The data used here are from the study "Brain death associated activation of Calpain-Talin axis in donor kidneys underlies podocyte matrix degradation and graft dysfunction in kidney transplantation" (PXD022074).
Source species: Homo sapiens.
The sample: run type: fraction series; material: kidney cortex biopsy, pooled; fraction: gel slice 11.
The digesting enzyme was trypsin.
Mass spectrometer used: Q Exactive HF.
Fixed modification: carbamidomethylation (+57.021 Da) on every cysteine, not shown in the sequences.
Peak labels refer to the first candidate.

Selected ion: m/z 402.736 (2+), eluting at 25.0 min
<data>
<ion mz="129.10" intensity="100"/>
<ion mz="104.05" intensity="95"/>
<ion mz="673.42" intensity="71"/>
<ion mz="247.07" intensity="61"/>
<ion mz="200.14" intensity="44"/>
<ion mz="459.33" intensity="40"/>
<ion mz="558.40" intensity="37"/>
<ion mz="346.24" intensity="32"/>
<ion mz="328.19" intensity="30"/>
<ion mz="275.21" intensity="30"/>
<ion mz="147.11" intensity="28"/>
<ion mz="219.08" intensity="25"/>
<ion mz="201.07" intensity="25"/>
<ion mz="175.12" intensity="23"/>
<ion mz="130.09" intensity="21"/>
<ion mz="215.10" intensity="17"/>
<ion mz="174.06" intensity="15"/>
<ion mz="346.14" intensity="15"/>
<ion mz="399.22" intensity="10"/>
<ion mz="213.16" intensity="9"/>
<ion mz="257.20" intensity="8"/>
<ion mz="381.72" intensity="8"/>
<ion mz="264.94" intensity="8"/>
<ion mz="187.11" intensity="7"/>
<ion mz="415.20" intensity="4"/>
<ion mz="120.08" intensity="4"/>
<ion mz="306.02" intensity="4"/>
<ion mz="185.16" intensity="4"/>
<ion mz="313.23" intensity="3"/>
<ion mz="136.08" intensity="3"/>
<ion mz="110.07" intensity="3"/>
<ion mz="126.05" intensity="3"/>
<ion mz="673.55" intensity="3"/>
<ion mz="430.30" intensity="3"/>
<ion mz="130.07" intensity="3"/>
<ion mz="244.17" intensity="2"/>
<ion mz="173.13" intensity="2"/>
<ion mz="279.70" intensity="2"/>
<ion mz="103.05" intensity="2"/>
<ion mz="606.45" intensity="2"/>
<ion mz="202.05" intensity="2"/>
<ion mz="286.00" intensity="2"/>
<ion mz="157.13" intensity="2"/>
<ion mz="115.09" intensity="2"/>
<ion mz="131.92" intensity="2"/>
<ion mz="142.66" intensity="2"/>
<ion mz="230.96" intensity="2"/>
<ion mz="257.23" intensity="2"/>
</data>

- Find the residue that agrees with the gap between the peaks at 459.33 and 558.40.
  The gap comes to 99.07. The residue that fits is valine (V), residue mass 99.07.

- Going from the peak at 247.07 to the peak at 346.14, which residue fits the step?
  Gap 99.07: valine (V), residue mass 99.07.

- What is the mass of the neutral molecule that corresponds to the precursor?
  The expression (m/z − 1.00728) × 2 evaluates to 803.457 Da.

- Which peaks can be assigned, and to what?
  y1 at 147.11, y2 at 275.21, y3 at 346.24, y4 at 459.33, y5 at 558.40, y5++ at 279.70, y6 at 673.42, b2 at 247.07, b3 at 346.14, y1-H2O at 129.10, y1-NH3 at 130.09, y2-H2O at 257.20, a2 at 219.08, internal-VL-CO at 185.16, internal-DV-CO at 187.11, internal-AK at 200.14, internal-VL at 213.16, internal-DV at 215.10, internal-DVL at 328.19, internal-DVLA at 399.22, imm. M at 104.05

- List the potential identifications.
  MDVLAKK
Certainty: firm, 99%
Alternatives: none close

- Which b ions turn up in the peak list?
  b2 and b3.